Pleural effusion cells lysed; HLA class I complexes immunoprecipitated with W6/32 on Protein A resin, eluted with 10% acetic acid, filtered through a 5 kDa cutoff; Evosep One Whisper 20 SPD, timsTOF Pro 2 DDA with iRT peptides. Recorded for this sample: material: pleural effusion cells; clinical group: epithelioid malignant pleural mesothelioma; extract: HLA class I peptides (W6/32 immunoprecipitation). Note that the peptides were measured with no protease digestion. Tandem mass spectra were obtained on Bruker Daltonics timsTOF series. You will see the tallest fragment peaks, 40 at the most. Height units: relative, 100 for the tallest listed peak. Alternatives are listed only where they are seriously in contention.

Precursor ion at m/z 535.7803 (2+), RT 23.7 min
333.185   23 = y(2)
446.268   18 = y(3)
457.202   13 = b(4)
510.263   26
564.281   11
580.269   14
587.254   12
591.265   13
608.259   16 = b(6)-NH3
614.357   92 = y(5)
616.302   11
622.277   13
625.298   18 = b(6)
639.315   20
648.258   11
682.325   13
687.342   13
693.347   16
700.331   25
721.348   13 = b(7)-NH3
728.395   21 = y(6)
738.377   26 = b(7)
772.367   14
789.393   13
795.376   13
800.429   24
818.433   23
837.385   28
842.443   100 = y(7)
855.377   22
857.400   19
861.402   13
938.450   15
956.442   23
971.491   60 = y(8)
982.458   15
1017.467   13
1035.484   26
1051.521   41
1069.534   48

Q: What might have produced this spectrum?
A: VENNPAIKW
Estimated confidence: very strong

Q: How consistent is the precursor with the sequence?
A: With a calculated m/z of 535.7851, the error comes to -9.0 ppm.